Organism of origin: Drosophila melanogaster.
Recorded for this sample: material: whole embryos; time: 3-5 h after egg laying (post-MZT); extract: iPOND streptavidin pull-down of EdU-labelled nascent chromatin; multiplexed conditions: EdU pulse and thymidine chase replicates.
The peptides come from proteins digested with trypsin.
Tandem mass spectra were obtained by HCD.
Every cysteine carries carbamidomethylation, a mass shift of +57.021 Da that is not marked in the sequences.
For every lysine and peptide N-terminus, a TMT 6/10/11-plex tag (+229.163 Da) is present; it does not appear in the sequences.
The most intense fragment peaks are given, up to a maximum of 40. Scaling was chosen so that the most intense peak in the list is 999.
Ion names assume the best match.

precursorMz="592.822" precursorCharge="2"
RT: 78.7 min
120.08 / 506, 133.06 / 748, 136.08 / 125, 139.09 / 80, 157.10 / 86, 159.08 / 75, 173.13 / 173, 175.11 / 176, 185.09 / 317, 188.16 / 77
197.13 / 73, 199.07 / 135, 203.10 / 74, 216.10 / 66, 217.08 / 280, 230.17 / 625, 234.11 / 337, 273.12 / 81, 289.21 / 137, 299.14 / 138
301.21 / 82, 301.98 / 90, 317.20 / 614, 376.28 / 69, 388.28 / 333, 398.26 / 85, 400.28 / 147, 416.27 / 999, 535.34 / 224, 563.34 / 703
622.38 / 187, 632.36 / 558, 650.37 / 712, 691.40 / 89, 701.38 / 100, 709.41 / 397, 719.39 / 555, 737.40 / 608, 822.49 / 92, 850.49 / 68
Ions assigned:
* 120.08 = Imm-F
* 133.06 = y1
* 175.11 = TT-CO internal
* 185.09 = TT-H2O internal
* 203.10 = TT internal
* 216.10 = y2-H2O
* 217.08 = y2-NH3
* 230.17 = cleaved tag
* 234.11 = y2
* 289.21 = a1
* 317.20 = b1
* 388.28 = a2
* 398.26 = b2-H2O
* 416.27 = b2
* 535.34 = a3
* 563.34 = b3
* 622.38 = a4
* 632.36 = b4-H2O
* 650.37 = b4
* 709.41 = a5
* 719.39 = b5-H2O
* 737.40 = b5
* 822.49 = a6
* 850.49 = b6
Best candidate: SVFSSLTTN, 99%
PTMs: only the fixed ones
Elemental formula: C49[13C]4H86N11[15N]O18
Share of listed intensity explained: 85%
Bond coverage: 8 of 8
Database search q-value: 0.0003
Organism: Drosophila melanogaster
Residues the ladder does not order: none